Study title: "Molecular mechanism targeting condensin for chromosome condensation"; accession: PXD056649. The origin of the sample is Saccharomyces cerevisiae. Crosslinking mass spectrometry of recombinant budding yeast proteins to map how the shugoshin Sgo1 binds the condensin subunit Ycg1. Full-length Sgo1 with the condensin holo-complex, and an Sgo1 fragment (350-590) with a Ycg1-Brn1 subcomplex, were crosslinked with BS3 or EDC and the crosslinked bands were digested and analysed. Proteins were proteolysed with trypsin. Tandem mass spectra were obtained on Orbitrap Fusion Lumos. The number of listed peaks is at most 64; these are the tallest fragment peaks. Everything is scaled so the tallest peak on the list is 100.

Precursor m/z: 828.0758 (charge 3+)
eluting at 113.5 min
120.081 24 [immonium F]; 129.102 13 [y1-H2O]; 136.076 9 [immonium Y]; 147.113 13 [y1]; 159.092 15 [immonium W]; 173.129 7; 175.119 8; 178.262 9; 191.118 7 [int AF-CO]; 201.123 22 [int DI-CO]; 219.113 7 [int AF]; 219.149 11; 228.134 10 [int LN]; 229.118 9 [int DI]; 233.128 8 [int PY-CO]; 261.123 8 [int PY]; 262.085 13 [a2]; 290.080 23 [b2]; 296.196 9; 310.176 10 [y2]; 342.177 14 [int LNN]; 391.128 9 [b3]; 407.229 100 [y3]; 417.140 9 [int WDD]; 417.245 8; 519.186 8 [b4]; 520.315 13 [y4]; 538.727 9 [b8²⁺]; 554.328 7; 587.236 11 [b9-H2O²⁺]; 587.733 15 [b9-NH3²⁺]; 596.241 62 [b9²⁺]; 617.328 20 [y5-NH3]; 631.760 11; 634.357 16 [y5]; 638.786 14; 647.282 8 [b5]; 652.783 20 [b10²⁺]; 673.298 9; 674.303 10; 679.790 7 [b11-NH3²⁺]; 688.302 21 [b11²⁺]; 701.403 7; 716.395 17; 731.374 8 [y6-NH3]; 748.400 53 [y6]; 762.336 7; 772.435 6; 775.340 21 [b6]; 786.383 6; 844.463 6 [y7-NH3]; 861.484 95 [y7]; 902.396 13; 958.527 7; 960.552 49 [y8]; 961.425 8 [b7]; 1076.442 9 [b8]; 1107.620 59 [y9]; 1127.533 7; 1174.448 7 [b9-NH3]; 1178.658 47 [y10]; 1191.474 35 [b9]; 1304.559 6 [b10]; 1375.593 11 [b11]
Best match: C[+57.0215]ETQKQWDDIAFVLNNLPYK
Probability: 99%
Competing matches: none found
Formula: C112H168N28O34S; Bond coverage: 18 of 19; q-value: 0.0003; Protein: Condensin complex subunit 1 (YCS4, Q06156); Residues whose order the peaks leave open: C1-E2